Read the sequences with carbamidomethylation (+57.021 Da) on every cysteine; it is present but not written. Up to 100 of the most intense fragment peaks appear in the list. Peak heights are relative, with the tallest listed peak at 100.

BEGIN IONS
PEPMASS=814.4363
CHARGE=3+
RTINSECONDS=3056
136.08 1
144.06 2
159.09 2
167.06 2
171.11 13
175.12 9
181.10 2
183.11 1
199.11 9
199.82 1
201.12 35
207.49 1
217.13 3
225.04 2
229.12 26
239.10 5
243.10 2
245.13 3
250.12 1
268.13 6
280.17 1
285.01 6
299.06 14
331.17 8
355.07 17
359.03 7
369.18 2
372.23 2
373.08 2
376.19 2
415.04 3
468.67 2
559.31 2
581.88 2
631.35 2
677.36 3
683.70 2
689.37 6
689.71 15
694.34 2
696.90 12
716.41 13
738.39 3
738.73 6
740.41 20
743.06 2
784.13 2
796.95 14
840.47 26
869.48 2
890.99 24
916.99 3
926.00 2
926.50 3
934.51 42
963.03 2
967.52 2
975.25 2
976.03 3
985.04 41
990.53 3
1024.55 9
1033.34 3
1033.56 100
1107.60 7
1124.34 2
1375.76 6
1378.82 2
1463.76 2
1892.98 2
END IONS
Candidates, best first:
  DLFPTSTSLSPFYLRPPSFLR, probability 99%
Mods: none
Monoisotopic mass: 2440.2791 Da
Error: +3.3 ppm
Intensity explained: 76%
Bond coverage: 11 of 20
Protein match: Alpha-crystallin B chain (CRYAB, P02511)
Position in protein: 36-56
Protein's organism: Homo sapiens
Termini: one end was not made by the enzyme
Order not shown by the fragments: D1-L2, P11-R15, P16-L20
Assigned peaks:
- y1, 175.12
- y6, 716.41
- y11^2, 696.90
- y12^2, 740.41
- y13^2, 796.95
- y14^2, 840.47
- y15^2, 890.99
- y16^2, 934.51
- y17^2, 985.04
- y18^2, 1033.56
- y18^3, 689.37
- b2, 229.12
- b3, 376.19
- y11-17, 1375.76
- y16-17^2, 926.00
- y17-18^2, 976.03
- y18-18^2, 1024.55
- a2, 201.12
- int PT-28, 171.11
- int PT-18, 181.10
- int PT, 199.11
- int FP-28, 217.13
- int FP, 245.13
- imm. Y, 136.08
- y18^3 isotope, 689.71
- y16-17^2 isotope, 926.50

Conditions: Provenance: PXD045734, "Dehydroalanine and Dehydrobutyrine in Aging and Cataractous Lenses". The origin of the sample is Homo sapiens. Recorded for this sample: material: lens fiber cells; extract: urea-insoluble fraction. Enzymatic digestion was performed using trypsin. Mass spectrometer Q Exactive, fragmentation HCD.